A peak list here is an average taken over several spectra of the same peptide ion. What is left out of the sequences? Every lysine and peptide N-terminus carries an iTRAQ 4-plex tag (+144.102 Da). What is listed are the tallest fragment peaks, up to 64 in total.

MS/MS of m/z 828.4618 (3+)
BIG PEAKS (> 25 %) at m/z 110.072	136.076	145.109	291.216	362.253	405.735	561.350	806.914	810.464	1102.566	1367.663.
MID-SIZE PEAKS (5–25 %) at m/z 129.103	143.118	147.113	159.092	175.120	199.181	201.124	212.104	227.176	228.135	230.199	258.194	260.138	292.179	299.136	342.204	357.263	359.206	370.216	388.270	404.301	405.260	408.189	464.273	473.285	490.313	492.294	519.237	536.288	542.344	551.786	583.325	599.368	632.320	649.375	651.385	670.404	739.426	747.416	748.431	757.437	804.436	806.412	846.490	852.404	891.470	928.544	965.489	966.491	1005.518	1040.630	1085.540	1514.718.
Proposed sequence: LVGQGASAVLLDLPNSGGEAQAK
Match probability: 0.99
Monoisotopic mass: 2482.3635 Da
Explained intensity: 53%
Cleavages seen: 16 of 22
Order not shown by the fragments: G3-Q4, A8-L10, L11-L13, G18-E19
Labelled peaks: y1 (291.22); y2 (362.25); y3 (490.31); y4 (561.35); y6 (747.42); y7 (804.44); y8 (891.47); y9 (1005.52); y10 (1102.57); y10(2+) (551.79); b1 (258.19); b2 (357.26); b4 (542.34); b5 (599.37); b6 (670.40); b7 (757.44); b10 (1040.63); y3-NH3 (473.29); y10-NH3 (1085.54); b7-H2O (739.43); b8-H2O (810.46); a1 (230.20); int LL-CO (199.18); int PN (212.10); int LL (227.18); int PNS (299.14); int LLD (342.20); whole tag (145.11); y6+i (748.43)

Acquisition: Species: Plasmodium falciparum. Frag. method: HCD.